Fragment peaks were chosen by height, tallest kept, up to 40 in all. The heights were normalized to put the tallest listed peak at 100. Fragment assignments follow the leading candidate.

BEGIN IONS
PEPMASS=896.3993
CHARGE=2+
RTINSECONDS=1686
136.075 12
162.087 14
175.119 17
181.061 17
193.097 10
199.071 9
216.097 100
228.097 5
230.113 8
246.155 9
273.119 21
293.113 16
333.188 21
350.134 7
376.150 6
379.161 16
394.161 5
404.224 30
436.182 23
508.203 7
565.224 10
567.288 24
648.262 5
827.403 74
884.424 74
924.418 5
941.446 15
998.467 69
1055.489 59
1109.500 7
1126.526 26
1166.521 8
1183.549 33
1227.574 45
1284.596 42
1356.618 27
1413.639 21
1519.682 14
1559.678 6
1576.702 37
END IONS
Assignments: y1 at 175.119, y2 at 246.155, y3 at 333.188, y4 at 404.224, y5 at 567.288, y7 at 827.403, y8 at 941.446, y9 at 998.467, y10 at 1126.526, y11 at 1227.574, y12 at 1413.639, y13 at 1576.702, b2 at 216.097, b3 at 379.161, b4 at 565.224, y8-NH3 at 924.418, y10-NH3 at 1109.500, y13-NH3 at 1559.678, b2-NH3 at 199.071, b5-H2O at 648.262, internal TQ at 230.113, internal YE[+57.0215] at 350.134, Imm-Y at 136.075
Candidate: SQYE[+57.0215]TQGNPYYASAR [0.70]; else something unlisted [0.30]
Neutral mass: 1790.784 Da

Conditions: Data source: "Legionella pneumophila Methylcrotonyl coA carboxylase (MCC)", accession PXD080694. The study covers Legionella pneumophila subsp. pneumophila and Legionella pneumophila subsp. pneumophila str. Philadelphia 1. Sample details: strain: Philadelphia 1 (ATCC 33152); extract: StrepXT affinity purification, SDS-PAGE gel band. The protease used was trypsin. MS/MS acquired on Orbitrap Exploris 240.